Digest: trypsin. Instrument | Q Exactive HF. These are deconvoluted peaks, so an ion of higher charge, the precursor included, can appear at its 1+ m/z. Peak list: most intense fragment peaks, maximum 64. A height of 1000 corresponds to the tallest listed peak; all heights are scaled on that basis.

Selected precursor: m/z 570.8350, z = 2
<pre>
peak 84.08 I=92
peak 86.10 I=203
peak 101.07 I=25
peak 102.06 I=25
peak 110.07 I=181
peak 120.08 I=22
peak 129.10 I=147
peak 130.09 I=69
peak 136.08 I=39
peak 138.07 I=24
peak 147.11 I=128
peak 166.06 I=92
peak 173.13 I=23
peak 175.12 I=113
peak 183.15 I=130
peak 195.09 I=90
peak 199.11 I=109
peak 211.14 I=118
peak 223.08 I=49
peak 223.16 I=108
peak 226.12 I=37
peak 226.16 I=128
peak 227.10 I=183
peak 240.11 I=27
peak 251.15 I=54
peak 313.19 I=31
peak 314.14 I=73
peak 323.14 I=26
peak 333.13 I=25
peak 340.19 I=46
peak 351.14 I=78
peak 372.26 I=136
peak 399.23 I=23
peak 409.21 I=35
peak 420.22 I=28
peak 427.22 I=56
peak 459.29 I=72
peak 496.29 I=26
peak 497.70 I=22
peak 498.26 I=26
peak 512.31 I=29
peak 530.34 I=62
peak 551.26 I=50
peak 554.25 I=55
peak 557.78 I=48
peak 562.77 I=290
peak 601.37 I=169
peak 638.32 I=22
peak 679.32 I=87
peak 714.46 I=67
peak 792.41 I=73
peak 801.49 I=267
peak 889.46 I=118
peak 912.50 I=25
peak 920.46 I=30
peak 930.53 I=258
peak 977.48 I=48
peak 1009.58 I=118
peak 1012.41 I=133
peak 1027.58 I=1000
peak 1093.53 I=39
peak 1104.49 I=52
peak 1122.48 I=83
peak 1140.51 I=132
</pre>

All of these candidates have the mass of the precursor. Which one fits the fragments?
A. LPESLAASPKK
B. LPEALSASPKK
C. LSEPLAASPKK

The peptide is LPESLAASPKK (A). b and y ion matches: 11 for A, 9 for B and 8 for C.

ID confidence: 99%
Peak labels:
- immonium K-NH3, 84.08
- immonium L/I, 86.10
- immonium E, 102.06
- y(1)-H2O, 129.10
- y(1)-NH3, 130.09
- y(1), 147.11
- a(2), 183.15
- int(PE-CO), 199.11
- b(2), 211.14
- int(PK), 226.16
- int(PE), 227.10
- int(SPK), 313.19
- int(PES), 314.14
- b(3), 340.19
- y(3), 372.26
- a(4), 399.23
- b(4)-H2O, 409.21
- b(4), 427.22
- y(4), 459.29
- int(PESLA), 498.26
- y(6), 601.37
- y(7), 714.46
- y(8), 801.49
- y(9), 930.53
- y(10)-H2O, 1009.58
- y(10), 1027.58